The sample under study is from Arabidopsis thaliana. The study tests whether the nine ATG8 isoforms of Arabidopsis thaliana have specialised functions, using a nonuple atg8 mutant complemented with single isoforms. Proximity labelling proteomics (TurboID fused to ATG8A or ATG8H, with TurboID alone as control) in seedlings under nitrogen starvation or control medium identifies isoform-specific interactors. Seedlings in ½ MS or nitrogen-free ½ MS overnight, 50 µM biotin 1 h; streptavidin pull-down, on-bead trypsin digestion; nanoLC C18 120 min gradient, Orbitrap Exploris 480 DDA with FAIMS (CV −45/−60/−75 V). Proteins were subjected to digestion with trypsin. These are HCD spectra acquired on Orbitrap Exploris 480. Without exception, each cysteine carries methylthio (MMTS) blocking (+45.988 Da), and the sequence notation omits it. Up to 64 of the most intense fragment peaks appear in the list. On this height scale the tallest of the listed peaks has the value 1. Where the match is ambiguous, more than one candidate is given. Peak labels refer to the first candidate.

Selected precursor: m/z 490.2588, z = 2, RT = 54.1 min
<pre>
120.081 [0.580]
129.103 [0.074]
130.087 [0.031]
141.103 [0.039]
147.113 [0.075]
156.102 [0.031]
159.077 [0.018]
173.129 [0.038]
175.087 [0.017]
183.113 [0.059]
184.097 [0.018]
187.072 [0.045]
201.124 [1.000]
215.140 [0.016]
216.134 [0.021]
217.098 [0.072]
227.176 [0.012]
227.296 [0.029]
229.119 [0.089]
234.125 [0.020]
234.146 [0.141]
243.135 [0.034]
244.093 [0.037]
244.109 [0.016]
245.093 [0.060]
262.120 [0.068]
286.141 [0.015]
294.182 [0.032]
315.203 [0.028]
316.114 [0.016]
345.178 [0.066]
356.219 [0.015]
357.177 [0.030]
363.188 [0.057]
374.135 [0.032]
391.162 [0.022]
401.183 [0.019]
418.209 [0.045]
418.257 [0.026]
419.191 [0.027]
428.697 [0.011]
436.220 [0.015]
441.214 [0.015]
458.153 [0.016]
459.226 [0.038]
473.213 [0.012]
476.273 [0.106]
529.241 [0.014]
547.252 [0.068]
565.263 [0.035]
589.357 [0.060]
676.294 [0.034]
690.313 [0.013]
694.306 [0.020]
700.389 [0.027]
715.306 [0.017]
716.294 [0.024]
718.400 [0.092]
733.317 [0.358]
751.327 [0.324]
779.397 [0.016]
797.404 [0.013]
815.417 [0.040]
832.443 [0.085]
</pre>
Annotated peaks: 147.113 [y1 +K] | 234.146 [y2 +S] | 363.188 [y3 +E] | 476.273 [y4 +L] | 589.357 [y5 +L] | 718.400 [y6 +E] | 832.443 [y7 +N] | 262.120 [b2 +FN] | 391.162 [b3 +E] | 129.103 [y1-H2O] | 130.087 [y1-NH3] | 216.134 [y2-H2O] | 345.178 [y3-H2O] | 700.389 [y6-H2O] | 815.417 [y7-NH3] | 244.109 [b2-H2O] | 245.093 [b2-NH3] | 374.135 [b3-NH3] | 234.125 [a2] | 356.219 [internal-ELL] | 357.177 [internal-NEL] | 120.081 [imm. F]
Sequences that fit:
1) FNELLESK: 99%
PTMs: none; Elemental formula: C44H70N10O15; Mass error: +0.9 ppm; Matched intensity: 38%; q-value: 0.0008; Precursor neutral mass: 978.503 Da; Order taken from the database: none